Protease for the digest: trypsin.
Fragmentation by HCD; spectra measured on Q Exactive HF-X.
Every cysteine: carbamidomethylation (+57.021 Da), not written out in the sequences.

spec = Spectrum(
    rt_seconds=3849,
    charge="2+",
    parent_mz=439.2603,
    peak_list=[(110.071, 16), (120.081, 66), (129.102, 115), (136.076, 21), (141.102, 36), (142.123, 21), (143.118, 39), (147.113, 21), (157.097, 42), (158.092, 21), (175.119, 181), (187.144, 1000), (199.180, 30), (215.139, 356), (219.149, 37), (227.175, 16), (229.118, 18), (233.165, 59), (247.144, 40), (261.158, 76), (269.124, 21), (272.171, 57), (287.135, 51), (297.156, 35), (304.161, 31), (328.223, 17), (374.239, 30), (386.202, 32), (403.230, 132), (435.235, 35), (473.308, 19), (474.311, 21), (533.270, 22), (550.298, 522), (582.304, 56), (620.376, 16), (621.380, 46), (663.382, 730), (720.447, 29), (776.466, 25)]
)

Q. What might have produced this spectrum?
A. TLIFVER
How sure: near certain, 99%

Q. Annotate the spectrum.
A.
F immonium: 120.08
y_1-NH3: 158.09
y_1: 175.12
a_2: 187.14
int. LI-CO: 199.18
b_2: 215.14
int. FV-CO: 219.15
int. LI: 227.18
int. VE: 229.12
int. IF-CO: 233.17
int. FV: 247.14
int. IF: 261.16
y_2-NH3: 287.14
y_2: 304.16
b_3: 328.22
y_3-NH3: 386.20
y_3: 403.23
y_4-NH3: 533.27
y_4: 550.30
y_5: 663.38
y_6: 776.47

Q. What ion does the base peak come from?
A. Ion: a_2. m/z: 187.144. Corresponds to the first 2 residues (TL), charge 1+, minus CO.

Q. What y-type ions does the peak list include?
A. y1, y2, y3, y4, y5 and y6.